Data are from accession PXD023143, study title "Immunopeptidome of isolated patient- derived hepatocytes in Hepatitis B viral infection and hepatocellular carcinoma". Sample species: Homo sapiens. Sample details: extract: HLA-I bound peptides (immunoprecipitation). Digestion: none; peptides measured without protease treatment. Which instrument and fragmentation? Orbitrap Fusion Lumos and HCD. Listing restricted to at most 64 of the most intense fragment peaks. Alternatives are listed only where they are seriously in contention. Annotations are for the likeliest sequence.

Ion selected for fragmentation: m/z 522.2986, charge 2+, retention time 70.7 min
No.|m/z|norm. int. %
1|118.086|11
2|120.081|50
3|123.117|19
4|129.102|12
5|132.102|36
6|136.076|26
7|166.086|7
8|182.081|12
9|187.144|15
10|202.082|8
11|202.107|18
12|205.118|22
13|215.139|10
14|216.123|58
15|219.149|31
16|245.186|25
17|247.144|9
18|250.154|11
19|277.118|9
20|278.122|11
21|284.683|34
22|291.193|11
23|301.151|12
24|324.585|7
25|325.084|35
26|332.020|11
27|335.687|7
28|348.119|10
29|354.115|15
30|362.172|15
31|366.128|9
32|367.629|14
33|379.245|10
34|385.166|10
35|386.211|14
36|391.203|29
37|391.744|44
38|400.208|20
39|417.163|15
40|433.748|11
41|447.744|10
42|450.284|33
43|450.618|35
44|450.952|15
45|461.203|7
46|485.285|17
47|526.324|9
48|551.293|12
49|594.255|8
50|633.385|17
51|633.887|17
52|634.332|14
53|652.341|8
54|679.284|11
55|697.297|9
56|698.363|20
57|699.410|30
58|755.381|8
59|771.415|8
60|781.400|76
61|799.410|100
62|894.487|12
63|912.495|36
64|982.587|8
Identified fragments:
132.102 → y1 +L
245.186 → y2 +I
551.293 → b5
698.363 → b6 +F
799.410 → b7 +T
400.208 → b7++
912.495 → b8 +I
781.400 → b7-H2O
391.203 → b7-H2O++
894.487 → b8-H2O
447.744 → b8-H2O++
771.415 → a7
120.081 → Imm-F
Likeliest peptide: KHGDIFTIL (confident, 98%)
Modifications: none | Chemical formula: C49H78N12O13 | Calculated mass: 1042.5811 Da | Error: +1.5 ppm | Bond coverage: 4 of 8 | Protein: Prostacyclin synthase (PTGIS, Q16647) | Position in protein: 60-68 | Species: Homo sapiens | Neutral mass: 1042.583 Da